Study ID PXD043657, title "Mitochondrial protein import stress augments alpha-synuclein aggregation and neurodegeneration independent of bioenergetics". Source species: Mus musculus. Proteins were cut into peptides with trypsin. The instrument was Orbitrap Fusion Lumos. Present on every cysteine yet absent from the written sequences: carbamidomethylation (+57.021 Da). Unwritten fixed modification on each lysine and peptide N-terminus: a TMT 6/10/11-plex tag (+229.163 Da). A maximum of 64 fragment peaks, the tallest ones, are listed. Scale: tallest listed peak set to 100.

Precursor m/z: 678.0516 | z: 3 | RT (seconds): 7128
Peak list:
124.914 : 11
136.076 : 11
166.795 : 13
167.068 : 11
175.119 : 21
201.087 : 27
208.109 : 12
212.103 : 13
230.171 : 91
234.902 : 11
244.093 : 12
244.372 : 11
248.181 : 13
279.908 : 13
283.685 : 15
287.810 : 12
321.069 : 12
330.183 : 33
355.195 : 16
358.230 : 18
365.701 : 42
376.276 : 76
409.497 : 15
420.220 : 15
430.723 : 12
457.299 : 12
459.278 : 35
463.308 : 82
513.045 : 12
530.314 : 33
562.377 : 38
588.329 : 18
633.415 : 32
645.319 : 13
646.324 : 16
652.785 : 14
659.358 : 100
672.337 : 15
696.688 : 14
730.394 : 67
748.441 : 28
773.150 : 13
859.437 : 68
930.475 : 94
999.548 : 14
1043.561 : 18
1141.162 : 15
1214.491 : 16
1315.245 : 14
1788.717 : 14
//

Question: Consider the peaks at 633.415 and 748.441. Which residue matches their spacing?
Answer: Gap: 115.026 | Match: aspartate (D) | Residue mass: 115.027

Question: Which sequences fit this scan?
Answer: SAAAEAEAILQDAVSK
Estimated probability: 99%

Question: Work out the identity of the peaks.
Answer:
int. AE	201.087
whole tag	230.171
int. QD	244.093
y1+	376.276
b3+	459.278
y2+	463.308
b4+	530.314
y3+	562.377
y4+	633.415
b5+	659.358
b6+	730.394
y5+	748.441
b7+	859.437
b8+	930.475
b9+	1043.561

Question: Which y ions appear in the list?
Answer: y1, y2, y3, y4 and y5.

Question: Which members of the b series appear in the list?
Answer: b3, b4, b5, b6, b7, b8 and b9.

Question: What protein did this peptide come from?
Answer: Huntingtin-interacting protein 1-related protein (Hip1r, Q9JKY5), residues 626 to 641.